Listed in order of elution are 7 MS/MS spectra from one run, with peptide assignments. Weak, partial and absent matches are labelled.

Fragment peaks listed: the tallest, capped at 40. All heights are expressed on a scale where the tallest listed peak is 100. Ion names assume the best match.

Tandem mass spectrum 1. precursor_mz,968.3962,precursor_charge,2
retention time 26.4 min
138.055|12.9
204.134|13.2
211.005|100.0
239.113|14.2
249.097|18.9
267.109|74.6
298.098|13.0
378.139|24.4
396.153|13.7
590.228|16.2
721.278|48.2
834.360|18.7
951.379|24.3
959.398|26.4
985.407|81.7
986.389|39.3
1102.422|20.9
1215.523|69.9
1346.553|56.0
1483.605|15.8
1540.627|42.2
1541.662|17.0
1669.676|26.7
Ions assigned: 985.407 (y8), 267.109 (b2), 721.278 (b6), 378.139 (b3-H2O), 249.097 (b2-H2O), 834.360 (b7), 590.228 (b5), 239.113 (a2), 396.153 (b3)
Peptide call: HEEGHMLN(deam)C(cam)TC(cam)FGQGR isolated at M+2 (favoured); or HEEGHMLNC(cam)TC(cam)FGQGR isolated at M+3 (outside chance); or HEEGHMLNC(cam)TC(cam)FGQ(deam)GR isolated at M+2 (outside chance)

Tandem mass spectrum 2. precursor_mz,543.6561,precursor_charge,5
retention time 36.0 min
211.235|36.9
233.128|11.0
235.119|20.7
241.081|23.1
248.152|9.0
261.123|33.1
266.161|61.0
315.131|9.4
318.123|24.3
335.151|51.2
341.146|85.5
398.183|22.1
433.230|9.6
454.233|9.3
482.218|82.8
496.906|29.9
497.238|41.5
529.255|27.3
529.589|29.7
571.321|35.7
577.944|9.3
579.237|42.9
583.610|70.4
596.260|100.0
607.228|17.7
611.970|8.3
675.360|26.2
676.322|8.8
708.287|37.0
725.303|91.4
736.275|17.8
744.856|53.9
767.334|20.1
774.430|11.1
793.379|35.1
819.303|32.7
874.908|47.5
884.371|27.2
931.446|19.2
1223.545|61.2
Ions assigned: 596.260 (y4), 725.303 (y5), 341.146 (int. PGAD), 482.218 (y3), 335.151 (y2), 579.237 (y4-NH3), 708.287 (y5-NH3), 793.379 (b21+++), 261.123 (b2), 318.123 (y2-NH3), 398.183 (b3), 233.128 (a2), 433.230 (b7++), 454.233 (int. PGADL)
Peptide call: YPHKPEIN(deam)STTHPGADLQENFC(cam)R isolated at M+2 (uncertain); or YPHKPEINSTTHPGADLQENFC(cam)R isolated at M+3 (outside chance); or YPHKPEINSTTHPGADLQ(deam)ENFC(cam)R isolated at M+2 (outside chance)

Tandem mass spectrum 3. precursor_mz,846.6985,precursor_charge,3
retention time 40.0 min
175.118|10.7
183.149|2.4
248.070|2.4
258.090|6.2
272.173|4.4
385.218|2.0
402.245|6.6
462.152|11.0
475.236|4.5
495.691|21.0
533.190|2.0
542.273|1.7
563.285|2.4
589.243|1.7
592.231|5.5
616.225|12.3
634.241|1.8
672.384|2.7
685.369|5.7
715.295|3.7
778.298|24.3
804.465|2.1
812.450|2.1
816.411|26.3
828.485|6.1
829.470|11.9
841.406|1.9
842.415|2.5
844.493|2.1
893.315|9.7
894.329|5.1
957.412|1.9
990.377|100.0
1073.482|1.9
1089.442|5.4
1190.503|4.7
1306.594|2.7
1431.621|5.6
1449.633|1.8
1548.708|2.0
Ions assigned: 990.377 (y8), 816.411 (b7), 778.298 (y6), 495.691 (y8++), 175.118 (y1), 893.315 (y7), 258.090 (int. C(cam)P), 685.369 (b6), 592.231 (y4), 1089.442 (y9), 1190.503 (y10), 475.236 (b4), 272.173 (y2), 248.070 (int. SC(cam)), 1073.482 (b9)
Peptide call: KVSC(cam)PIMPC(cam)SN(deam)ATVPDGEC(cam)C(cam)PR isolated at M+2 (favoured); or KVSC(cam)PIMPC(cam)SNATVPDGEC(cam)C(cam)PR isolated at M+3 (outside chance)

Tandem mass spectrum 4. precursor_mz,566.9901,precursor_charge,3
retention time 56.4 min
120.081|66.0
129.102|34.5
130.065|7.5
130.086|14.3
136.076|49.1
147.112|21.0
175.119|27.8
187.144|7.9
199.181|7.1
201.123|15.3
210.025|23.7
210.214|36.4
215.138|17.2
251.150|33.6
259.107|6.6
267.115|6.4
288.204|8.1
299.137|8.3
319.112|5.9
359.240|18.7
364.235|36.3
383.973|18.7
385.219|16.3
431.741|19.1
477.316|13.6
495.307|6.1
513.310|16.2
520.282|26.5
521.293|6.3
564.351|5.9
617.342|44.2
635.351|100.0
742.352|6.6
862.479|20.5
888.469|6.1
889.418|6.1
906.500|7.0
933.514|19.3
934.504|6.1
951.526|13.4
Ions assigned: 635.351 (y5), 136.076 (immonium Y), 364.235 (b3), 251.150 (b2), 175.119 (y1), 862.479 (b8-H2O), 933.514 (b9-H2O), 431.741 (b8-H2O++), 359.240 (y3), 201.123 (int. IS), 477.316 (b4), 951.526 (b9), 288.204 (y2), 906.500 (y8), 934.504 (b9-NH3), 564.351 (b5)
Peptide call: IHLISTQSAIP(ox)YALR (favoured)

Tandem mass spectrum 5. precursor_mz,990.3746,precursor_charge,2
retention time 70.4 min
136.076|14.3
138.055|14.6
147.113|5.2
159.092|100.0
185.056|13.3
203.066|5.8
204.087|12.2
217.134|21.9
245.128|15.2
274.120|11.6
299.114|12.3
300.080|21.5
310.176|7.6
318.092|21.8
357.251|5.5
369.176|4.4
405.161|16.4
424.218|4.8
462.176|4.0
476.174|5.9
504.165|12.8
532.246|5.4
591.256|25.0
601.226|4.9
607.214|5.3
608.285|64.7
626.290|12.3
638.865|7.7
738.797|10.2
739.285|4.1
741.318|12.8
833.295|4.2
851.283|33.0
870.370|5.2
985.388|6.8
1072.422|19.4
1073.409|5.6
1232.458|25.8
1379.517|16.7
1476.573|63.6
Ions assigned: 159.092 (immonium W), 608.285 (y4-H2O), 1476.573 (y11), 1232.458 (y9), 217.134 (int. PF-CO), 318.092 (b3), 300.080 (b3-H2O), 1072.422 (y8), 1379.517 (y10), 405.161 (int. PFC(cam)), 245.128 (int. PF), 136.076 (immonium Y), 185.056 (b2-H2O), 504.165 (b4), 741.318 (y5), 626.290 (y4), 738.797 (y11++), 310.176 (y2), 985.388 (y7), 476.174 (a4), 203.066 (b2), 607.214 (int. PFC(cam)SD), 870.370 (y6), 147.113 (y1), 601.226 (b5), 424.218 (y3)
Peptide call: DSDWPFC(cam)SDEDW(ox)NYK (probable)

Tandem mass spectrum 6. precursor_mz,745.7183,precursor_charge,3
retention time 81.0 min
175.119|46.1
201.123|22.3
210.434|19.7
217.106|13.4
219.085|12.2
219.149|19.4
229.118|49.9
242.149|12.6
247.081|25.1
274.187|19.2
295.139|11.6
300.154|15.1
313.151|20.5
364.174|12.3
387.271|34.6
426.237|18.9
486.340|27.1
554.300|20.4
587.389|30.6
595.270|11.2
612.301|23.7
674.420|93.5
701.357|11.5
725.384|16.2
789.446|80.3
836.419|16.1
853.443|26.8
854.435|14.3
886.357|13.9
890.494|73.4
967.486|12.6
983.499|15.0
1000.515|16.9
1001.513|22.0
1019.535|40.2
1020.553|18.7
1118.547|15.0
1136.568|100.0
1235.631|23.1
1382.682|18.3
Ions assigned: 674.420 (y6), 789.446 (y7), 890.494 (y8), 229.118 (b2), 175.119 (y1), 1019.535 (y9), 387.271 (y3), 587.389 (y5), 486.340 (y4), 853.443 (b8), 612.301 (b6), 201.123 (a2), 1001.513 (b9 isotope), 313.151 (int. PTN), 274.187 (y2), 426.237 (int. PTNL), 1000.515 (b9), 725.384 (b7), 836.419 (b8-NH3), 300.154 (b3), 242.149 (int. LQ), 295.139 (int. PTN-H2O), 701.357 (int. PTNLQF), 595.270 (b6-NH3)
Peptide call: LDAPTNLQFVN(deam)ETDSTVLVR isolated at M+2 (favoured); or LDAPTNLQFVNETDSTVLVR isolated at M+3 (outside chance)

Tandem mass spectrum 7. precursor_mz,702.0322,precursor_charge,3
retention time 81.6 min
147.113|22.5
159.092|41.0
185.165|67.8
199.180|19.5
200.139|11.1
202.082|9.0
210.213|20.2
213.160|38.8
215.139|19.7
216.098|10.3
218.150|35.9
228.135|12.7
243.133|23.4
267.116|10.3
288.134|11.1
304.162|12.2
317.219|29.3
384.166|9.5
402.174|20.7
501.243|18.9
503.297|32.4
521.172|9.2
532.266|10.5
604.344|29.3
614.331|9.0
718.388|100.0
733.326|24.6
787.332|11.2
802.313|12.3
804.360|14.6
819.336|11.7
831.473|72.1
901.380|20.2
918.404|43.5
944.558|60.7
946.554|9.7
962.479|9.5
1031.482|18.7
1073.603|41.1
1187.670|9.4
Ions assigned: 718.388 (y6), 831.473 (y7), 185.165 (a2), 944.558 (y8), 1073.603 (y9), 159.092 (immonium W), 213.160 (b2), 218.150 (y2), 503.297 (y4), 317.219 (y3), 604.344 (y5), 243.133 (int. LE), 147.113 (y1), 402.174 (int. NTW), 215.139 (int. LE-CO), 501.243 (int. NTWV), 228.135 (int. NL), 200.139 (y2-H2O), 288.134 (int. TW), 216.098 (int. NT), 384.166 (int. NTW-H2O), 202.082 (int. NS)
Peptide call: VLSN(deam)NSDANLELINTWVAK isolated at M+2 (outside chance); or VLSNN(deam)SDANLELINTWVAK isolated at M+2 (outside chance); or VLSNNSDAN(deam)LELINTWVAK isolated at M+2 (outside chance)

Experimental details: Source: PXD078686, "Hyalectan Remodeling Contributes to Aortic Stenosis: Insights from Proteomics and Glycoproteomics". Organism(s): Homo sapiens. Recorded for this sample: material: aortic valve leaflet; extract: 4 M guanidine hydrochloride extract (core matrisome), deglycosylated. The digest was prepared with trypsin. Fragmentation by HCD; spectra measured on Q Exactive HF.